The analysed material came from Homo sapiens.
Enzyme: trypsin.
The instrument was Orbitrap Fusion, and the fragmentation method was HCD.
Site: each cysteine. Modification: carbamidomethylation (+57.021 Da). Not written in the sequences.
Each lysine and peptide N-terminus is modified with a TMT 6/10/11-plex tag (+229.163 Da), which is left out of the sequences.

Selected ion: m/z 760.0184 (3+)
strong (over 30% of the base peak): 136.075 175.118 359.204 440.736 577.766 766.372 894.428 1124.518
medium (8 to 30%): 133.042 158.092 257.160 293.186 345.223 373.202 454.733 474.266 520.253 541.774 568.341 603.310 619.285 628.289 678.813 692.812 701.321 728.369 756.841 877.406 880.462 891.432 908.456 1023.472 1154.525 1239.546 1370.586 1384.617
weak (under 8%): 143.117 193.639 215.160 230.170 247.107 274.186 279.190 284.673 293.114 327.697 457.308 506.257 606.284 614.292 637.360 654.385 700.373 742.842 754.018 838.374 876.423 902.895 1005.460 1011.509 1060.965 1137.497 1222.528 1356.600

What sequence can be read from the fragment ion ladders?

From precursor m/z 760.0184 and charge 3+, the neutral mass comes to 2277.033 Da.

Here is the y series, read from the C-terminus and starting from water plus a proton (19.018):
y1 175.118: +156.100 = R
y2 274.186: +99.068 = V
y3 345.223: +71.037 = A
y4 474.266: +129.043 = E
y5 603.310: +129.044 = E
y6 766.372: +163.062 = Y
y7 894.428: +128.056 = Q
y8 1023.472: +129.044 = E
y9 1124.518: +101.046 = T
y10 1239.546: +115.028 = D
y11 1370.586: +131.040 = M
Subtract the last y ion from the whole peptide (MH+): 907.45 = a gap, left open

Stepping through the b ions from the N-terminus, beginning from a proton (1.007):
b2 457.308: +456.301 = a gap consistent with A + R, or L/I + N, or Q + V, after taking off the terminal +229.16
b ion 908.456: +451.148 = a gap, left open
b ion 1154.525: +246.069 = a gap consistent with D + M
b ion 1384.617: +230.092 = a gap consistent with E + T, or M + V

What the steps support is [456.301][451.148]MDTEQYEEAVR; they leave the rest open.

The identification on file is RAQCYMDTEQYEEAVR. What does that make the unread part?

[TMT6plex]-RA weighs 456.301, for the gap of 456.301.
QC[Carbamidomethyl]Y weighs 451.153, for the gap of 451.148.
Its calculated mass is 2277.036 Da, and the precursor gives 2277.033.

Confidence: 99%
Peak assignments: [(133.042, "imm. C(cam)"), (136.075, "imm. Y"), (158.092, "y1-NH3"), (175.118, "y1"), (193.639, "b1++"), (230.170, "tag ion"), (257.160, "y2-NH3"), (274.186, "y2"), (284.673, "b3-NH3++"), (293.114, "internal-YE"), (293.186, "b3++"), (345.223, "y3"), (373.202, "b4++"), (454.733, "b5++"), (457.308, "b2"), (474.266, "y4"), (520.253, "b6++"), (568.341, "b3-NH3"), (577.766, "b7++"), (603.310, "y5"), (619.285, "b8-H2O++"), (628.289, "b8++"), (692.812, "b9++"), (728.369, "b4-NH3"), (754.018, "precursor-H2O+++"), (756.841, "b10++"), (766.372, "y6"), (838.374, "b11++"), (876.423, "y7-H2O"), (877.406, "y7-NH3"), (880.462, "a5"), (891.432, "b5-NH3"), (894.428, "y7"), (902.895, "b12++"), (908.456, "b5"), (1005.460, "y8-H2O"), (1023.472, "y8"), (1124.518, "y9"), (1137.497, "b7-NH3"), (1154.525, "b7"), (1222.528, "y10-NH3"), (1239.546, "y10"), (1370.586, "y11"), (1384.617, "b9")]